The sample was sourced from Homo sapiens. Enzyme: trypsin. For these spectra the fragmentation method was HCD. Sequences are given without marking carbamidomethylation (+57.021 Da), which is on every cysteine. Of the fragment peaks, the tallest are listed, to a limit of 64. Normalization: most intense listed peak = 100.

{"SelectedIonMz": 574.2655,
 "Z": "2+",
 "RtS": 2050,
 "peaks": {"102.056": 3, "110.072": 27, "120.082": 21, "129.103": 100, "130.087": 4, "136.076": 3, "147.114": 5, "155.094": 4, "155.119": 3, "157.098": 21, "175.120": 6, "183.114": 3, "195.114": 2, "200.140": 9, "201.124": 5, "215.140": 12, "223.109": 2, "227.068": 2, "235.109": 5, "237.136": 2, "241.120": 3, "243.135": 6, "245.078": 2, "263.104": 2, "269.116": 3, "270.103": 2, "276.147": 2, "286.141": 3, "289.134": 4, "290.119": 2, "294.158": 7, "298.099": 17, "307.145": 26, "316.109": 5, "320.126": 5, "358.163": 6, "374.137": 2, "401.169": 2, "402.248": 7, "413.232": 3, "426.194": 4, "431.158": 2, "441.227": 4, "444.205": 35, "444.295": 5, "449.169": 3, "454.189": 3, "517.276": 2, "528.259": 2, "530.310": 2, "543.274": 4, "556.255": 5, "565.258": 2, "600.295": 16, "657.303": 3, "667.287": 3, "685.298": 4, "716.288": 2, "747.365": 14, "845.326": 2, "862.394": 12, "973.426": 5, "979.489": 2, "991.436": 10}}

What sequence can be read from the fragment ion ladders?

For precursor m/z 574.2655 and charge 2+: neutral mass 1146.516 Da.

The y series is read from the C-terminus and starts from water plus a proton (19.018):
y1 147.114: +128.096 = K
y2 307.145: +160.031 = C(+57.02)
y3 444.205: +137.060 = H
y4 543.274: +99.069 = V
y5 600.295: +57.021 = G
y6 747.365: +147.070 = F
y7 862.394: +115.029 = D
y8 991.436: +129.042 = E
From: last y ion; to: whole peptide (MH+); difference: 156.09 = a gap that may be R, or G + V (this step gives no order)

For the b series, read from the N-terminus and start from a proton (1.007):
b 157.098: +156.091 = a gap that may be R, or G + V (this step gives no order)
b 286.141: +129.043 = E
b 401.169: +115.028 = D

Combined: {156.091}EDFGVHCK. These steps give only the mass of each gap.

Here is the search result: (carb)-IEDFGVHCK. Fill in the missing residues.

(carb)-I accounts for the 156.091 gap (calc. 156.090).
Calculated mass 1146.513 Da; observed 1146.516 Da.

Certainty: very strong
Labelled peaks:
102.056: immonium E
110.072: immonium H
120.082: immonium F
129.103: a1
130.087: y1-NH3
147.114: y1
157.098: b1
227.068: internal-ED-H2O
235.109: internal-DF-CO
237.136: internal-VH
245.078: internal-ED
263.104: internal-DF
270.103: internal-HC-CO
286.141: b2
289.134: y2-H2O
290.119: y2-NH3
294.158: internal-GVH
298.099: internal-HC
307.145: y2
320.126: internal-DFG
401.169: b3
426.194: y3-H2O
441.227: internal-FGVH
444.205: y3
449.169: internal-EDFG
454.189: internal-GVHC
543.274: y4
565.258: prec-H2O++
600.295: y5
747.365: y6
862.394: y7
973.426: y8-H2O
991.436: y8